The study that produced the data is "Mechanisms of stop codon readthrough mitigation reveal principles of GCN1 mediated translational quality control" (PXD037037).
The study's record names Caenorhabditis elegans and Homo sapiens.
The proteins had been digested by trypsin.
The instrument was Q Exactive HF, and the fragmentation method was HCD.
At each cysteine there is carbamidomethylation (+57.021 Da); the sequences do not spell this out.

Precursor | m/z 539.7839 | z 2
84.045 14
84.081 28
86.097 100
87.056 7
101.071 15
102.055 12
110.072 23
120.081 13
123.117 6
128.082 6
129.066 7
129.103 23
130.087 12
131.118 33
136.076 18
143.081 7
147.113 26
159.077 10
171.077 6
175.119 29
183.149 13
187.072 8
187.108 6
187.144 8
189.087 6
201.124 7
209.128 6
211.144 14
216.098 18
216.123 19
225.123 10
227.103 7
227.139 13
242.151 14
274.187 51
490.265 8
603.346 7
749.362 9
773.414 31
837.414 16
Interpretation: LQSM(+15.99)LTDVR (confident)
Theoretical neutral mass: 1077.5488 Da; Mass error: +4.1 ppm; Backbone bonds with an ion: 5 of 8; Source protein: Kinesin-like protein klp-19 (klp-19, O45935); Location: 425-433; Species: Caenorhabditis elegans; Observed mass: 1077.553 Da
Peak assignments:
175.119,y(1)
274.187,y(2)
490.265,y(4)
603.346,y(5)
837.414,y(7)
242.151,b(2)
773.414,y(7)-CH4SO
225.123,b(2)-NH3
84.045,imm Q-NH3
86.097,imm L/I
101.071,imm Q